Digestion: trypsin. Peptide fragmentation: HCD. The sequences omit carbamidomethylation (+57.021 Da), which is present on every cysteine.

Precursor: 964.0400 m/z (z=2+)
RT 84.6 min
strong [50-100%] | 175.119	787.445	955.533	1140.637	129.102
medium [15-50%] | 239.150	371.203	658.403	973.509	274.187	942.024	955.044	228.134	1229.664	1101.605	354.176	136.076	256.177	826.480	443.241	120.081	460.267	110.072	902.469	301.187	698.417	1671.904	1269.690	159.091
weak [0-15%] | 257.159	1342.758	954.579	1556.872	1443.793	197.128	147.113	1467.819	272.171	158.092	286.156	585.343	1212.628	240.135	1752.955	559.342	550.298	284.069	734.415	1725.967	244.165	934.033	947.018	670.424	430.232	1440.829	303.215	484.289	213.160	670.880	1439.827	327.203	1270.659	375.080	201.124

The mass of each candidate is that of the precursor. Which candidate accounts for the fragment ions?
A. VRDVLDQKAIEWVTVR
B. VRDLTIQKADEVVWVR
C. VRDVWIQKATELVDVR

Candidate B, VRDLTIQKADEVVWVR.

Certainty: almost certain, 99%
Peak assignments: 158.092 y1-NH3; 159.091 Imm-W; 175.119 y1; 239.150 b2-NH3; 256.177 b2; 257.159 y2-NH3; 274.187 y2; 286.156 internal VW; 354.176 b3-NH3; 371.203 b3; 443.241 y3-NH3; 460.267 y3; 484.289 b4; 559.342 y4; 585.343 b5; 658.403 y5; 670.424 a6; 698.417 b6; 734.415 b13²⁺; 787.445 y6; 826.480 b7; 902.469 y7; 954.579 b8; 955.044 parent-H2O²⁺; 955.533 parent-NH3²⁺; 973.509 y8; 1101.605 y9; 1140.637 b10; 1212.628 y10-NH3; 1229.664 y10; 1269.690 b11; 1342.758 y11; 1439.827 a13; 1440.829 a13 iso1; 1443.793 y12; 1467.819 b13; 1556.872 y13; 1671.904 y14; 1752.955 b15